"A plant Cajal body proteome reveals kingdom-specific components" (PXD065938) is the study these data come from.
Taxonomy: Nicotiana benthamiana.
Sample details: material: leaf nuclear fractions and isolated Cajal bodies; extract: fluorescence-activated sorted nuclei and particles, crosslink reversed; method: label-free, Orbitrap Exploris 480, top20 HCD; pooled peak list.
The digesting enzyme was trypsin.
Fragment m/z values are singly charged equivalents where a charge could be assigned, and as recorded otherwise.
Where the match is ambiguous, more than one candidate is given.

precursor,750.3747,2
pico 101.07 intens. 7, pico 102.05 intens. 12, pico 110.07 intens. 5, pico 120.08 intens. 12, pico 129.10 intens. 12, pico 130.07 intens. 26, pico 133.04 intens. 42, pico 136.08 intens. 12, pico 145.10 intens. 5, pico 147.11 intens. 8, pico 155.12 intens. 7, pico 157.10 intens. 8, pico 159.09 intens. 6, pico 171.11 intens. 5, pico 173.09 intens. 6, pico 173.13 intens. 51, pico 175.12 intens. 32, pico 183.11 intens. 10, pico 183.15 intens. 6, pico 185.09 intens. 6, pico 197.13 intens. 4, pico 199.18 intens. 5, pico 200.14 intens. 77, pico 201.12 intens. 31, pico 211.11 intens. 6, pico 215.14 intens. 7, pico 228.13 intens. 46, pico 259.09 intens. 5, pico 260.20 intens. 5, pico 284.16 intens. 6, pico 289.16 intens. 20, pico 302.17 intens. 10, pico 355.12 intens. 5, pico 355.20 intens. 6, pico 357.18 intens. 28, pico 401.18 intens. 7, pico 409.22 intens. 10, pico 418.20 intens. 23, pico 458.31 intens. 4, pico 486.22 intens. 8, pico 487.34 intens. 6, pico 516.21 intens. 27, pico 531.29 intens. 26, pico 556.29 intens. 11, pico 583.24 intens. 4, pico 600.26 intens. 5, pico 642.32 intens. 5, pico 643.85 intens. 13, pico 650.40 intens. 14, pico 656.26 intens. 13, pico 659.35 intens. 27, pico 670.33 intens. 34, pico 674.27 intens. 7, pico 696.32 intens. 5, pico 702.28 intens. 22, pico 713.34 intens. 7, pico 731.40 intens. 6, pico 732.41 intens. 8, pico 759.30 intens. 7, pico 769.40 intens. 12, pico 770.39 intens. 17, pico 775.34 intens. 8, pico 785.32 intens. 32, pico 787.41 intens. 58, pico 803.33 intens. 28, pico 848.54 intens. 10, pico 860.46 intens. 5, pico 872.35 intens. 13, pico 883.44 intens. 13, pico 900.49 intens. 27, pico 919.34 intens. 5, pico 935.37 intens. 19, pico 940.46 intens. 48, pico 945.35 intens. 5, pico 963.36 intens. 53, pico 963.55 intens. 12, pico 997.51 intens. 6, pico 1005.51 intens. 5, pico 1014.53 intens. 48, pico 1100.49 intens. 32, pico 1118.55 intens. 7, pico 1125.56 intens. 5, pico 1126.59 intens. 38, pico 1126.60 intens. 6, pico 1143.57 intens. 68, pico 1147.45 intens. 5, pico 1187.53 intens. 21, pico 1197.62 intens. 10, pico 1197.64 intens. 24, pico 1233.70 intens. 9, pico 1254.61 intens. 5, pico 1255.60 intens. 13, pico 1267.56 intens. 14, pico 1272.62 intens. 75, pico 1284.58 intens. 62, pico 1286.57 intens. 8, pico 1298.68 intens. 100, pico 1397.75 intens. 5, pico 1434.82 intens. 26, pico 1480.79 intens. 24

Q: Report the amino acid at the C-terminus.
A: That is arginine (R).

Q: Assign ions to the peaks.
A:
mz,ion
175.12,y1
289.16,y2
418.20,y3
531.29,y4
659.35,y5
787.41,y6
900.49,y7
1014.53,y8
1143.57,y9
1272.62,y10
228.13,b2
357.18,b3
486.22,b4
600.26,b5
713.34,b6
401.18,y3-NH3
642.32,y5-NH3
769.40,y6-H2O
770.39,y6-NH3
997.51,y8-NH3
1125.56,y9-H2O
1254.61,y10-H2O
1255.60,y10-NH3
211.11,b2-NH3
583.24,b5-NH3
696.32,b6-NH3
200.14,a2
101.07,Imm-Q
102.05,Imm-E

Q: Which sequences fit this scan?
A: NLEENLQQLENR
Estimated probability: 99%

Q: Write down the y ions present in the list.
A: y1, y2, y3, y4, y5, y6, y7, y8, y9 and y10.